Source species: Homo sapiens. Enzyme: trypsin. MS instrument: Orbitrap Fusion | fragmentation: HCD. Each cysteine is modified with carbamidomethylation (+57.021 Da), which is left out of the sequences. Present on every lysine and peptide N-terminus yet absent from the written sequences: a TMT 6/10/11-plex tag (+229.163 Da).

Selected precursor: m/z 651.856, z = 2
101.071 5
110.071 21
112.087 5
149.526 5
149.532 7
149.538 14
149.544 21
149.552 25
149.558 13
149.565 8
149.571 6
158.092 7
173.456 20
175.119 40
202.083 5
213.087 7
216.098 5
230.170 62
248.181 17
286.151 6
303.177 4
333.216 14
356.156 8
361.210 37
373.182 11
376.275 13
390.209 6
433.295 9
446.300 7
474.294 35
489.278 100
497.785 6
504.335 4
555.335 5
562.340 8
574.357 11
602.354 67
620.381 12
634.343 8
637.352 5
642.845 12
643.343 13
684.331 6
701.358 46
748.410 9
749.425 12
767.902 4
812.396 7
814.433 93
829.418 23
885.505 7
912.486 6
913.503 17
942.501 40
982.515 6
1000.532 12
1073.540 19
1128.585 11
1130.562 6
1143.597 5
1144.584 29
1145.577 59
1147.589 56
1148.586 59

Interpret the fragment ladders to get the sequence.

With m/z 651.856 and charge 2+, the precursor has a neutral mass of 1301.697 Da.

Reading from the C-terminal end, the y series starts at water plus a proton (19.018):
y1 175.119: +156.101 = R
y2 303.177: +128.058 = Q
y3 390.209: +87.032 = S
y4 489.278: +99.069 = V
y6 701.358: +212.080 = a gap that could be D + P
y7 829.418: +128.060 = Q
y8 942.501: +113.083 = L/I
Last y ion to whole peptide (MH+): 360.20 = M with the terminal +229.16

Stepping through the b ions from the N-terminus, beginning from a proton (1.007):
b1 361.210: +360.203 = M with the terminal +229.16
b2 474.294: +113.084 = L/I
b3 602.354: +128.060 = Q
b5 814.433: +212.079 = a gap that could be D + P
b6 913.503: +99.070 = V
b7 1000.532: +87.029 = S
b8 1128.585: +128.053 = Q
Gap between the last b ion and the whole peptide (MH+, less water): 156.11 = R

Sequence with mass gaps: MLQ(212.079 Da)VSQR. Any L could be I.

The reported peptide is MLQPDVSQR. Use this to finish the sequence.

212.079 = PD (calculated 212.080)
The whole peptide comes to 1301.696 Da, against 1301.697 measured.

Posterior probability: 0.99
Fragment matches: y4 (489.278) | b5 (814.433) | b3 (602.354) | cleaved tag (230.170) | y6 (701.358) | y1 (175.119) | y8 (942.501) | b1 (361.210) | b2 (474.294) | y7 (829.418) | b6 (913.503) | a1 (333.216) | precursor-17^2+ (643.343) | precursor-18^2+ (642.845) | b7 (1000.532) | b8 (1128.585) | y3-17 (373.182) | a3 (574.357) | PD internal (213.087) | y7-17 (812.396) | a2 (446.300) | a6 (885.505) | y1-17 (158.092) | b7-18 (982.515) | y3 (390.209) | y2-17 (286.151) | y6-17 (684.331) | immonium Q (101.071) | SQ internal (216.098) | immonium R-17 (112.087) | y2 (303.177)